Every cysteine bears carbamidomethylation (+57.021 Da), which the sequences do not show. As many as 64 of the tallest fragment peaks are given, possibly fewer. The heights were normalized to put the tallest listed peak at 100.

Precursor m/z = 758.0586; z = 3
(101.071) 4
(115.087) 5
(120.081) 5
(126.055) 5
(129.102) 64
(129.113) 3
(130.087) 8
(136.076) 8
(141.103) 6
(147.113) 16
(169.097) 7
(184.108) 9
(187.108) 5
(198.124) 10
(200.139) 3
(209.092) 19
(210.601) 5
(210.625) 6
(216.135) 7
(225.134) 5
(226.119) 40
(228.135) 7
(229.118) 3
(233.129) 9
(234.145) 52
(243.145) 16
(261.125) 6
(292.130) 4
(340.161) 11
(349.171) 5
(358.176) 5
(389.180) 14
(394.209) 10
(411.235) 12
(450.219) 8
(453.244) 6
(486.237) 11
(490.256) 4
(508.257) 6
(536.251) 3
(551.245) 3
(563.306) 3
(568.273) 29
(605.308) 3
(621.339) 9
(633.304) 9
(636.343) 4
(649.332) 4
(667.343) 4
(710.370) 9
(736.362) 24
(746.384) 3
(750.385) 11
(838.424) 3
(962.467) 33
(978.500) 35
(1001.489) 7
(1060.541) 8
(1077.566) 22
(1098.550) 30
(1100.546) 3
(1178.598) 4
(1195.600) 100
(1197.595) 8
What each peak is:
mz,ion
101.071,imm(Q)
120.081,imm(F)
129.102,y1-H2O
130.087,y1-NH3
136.076,imm(Y)
141.103,int PA-CO
147.113,y1
169.097,int PA
200.139,int NL-CO
216.135,y2-H2O
225.134,b2-H2O
226.119,b2-NH3
228.135,int NL
229.118,int LD
233.129,int PY-CO
234.145,y2
243.145,b2
261.125,int PY
292.130,int YQ
340.161,int PQN
349.171,y3
358.176,int PPY
389.180,int PYQ
394.209,b4-NH3
411.235,b4
450.219,y4
453.244,int PQNL
486.237,int PPYQ
536.251,int PYQF
563.306,y5
568.273,int PQNLD
621.339,int PAPQNL
633.304,int PPYQF
636.343,b6
649.332,int PYQFL
667.343,int PQNLDV
710.370,y6
746.384,int PPYQFL
750.385,b7
838.424,y7
978.500,b9
1001.489,y8
1060.541,b10-NH3
1077.566,b10
1098.550,y9
1195.600,y10
Putative peptide: NKPAPQNLDVPPYQFLTDSK, 0.99
Modifications: none; Formula: C103H158N26O32; Precursor error: +0.2 ppm; Bonds covered: 15 of 19; Source protein: Ubiquinol-cytochrome c reductase iron-sulfur subunit (qcrA, Q0K6A5); Residues: 175-194

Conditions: Source organism: Cupriavidus necator H16. Promoter pull-down assays with crude protein extracts of a Ralstonia eutropha (Cupriavidus necator) H16-derived PHA copolymer-producing strain were used to find putative transcriptional regulators of the phasin gene phaP1 and the depolymerase genes phaZ3 and phaZ5. Extracts came from the growth phase (24 h, basal PHA) and the PHA-accumulation phase (72 h) on canola oil. Digestion enzyme: trypsin. Data were collected on Q Exactive HF. Peaks come from MaxQuant's processed lists, in which most multiply charged fragments are given as 1+.